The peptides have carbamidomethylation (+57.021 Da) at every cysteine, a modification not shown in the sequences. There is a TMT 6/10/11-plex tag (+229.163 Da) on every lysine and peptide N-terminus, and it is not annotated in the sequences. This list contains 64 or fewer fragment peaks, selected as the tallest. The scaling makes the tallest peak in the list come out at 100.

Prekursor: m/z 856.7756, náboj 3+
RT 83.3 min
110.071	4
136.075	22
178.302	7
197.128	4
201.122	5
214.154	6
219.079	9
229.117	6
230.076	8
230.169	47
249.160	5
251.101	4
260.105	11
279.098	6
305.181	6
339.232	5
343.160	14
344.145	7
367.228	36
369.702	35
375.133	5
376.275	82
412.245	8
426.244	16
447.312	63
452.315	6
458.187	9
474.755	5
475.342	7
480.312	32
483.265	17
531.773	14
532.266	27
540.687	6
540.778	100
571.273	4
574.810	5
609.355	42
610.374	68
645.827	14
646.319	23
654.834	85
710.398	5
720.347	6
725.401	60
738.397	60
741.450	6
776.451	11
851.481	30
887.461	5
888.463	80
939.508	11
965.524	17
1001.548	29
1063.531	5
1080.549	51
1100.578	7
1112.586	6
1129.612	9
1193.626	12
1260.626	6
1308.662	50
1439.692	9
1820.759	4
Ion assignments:
110.071 → immonium H
136.075 → immonium Y
201.122 → int. DL-CO
229.117 → int. DL
230.076 → int. ND
230.169 → cleaved tag
251.101 → int. YD-CO
260.105 → int. MQ
279.098 → int. YD
305.181 → b3++
339.232 → a1
343.160 → int. LND
344.145 → int. DLD
367.228 → b1
369.702 → b4++
375.133 → int. DMQ
376.275 → y1
426.244 → b5++
447.312 → y2
452.315 → a2
458.187 → int. NDLD
474.755 → b6-NH3++
480.312 → b2
483.265 → b6++
531.773 → b7-H2O++
532.266 → b7-NH3++
540.778 → b7++
609.355 → b3
610.374 → y3
645.827 → b9-H2O++
646.319 → b9-NH3++
654.834 → b9++
710.398 → a4
720.347 → b10++
725.401 → y4
738.397 → b4
851.481 → b5
888.463 → y5
965.524 → b6
1001.548 → y6
1063.531 → b7-NH3
1080.549 → b7
1112.586 → y7-NH3
1129.612 → y7
1193.626 → b8
1308.662 → b9
1439.692 → b10
First choice: HIEELNDLDMQLYDYAK
Conf.: secure, 99%
Modifications: only the fixed ones
Elemental formula: C109[13C]8H180N24[15N]2O36S
Precursor error: +2.6 ppm
From protein: Heparan-sulfate 6-O-sulfotransferase 1 (Hs6st1, Q9QYK5)
Protein positions: 336-352
Residues the ladder does not order: none

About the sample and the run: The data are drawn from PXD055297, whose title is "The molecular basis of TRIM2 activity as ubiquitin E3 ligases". Species listed for the study: Homo sapiens and Mus musculus. Sample details: method: TMT isobaric labelling, high pH reversed-phase fractionation, nanoLC-MS/MS DDA; fraction: fraction 11. Protease: trypsin. Peptide fragmentation: HCD.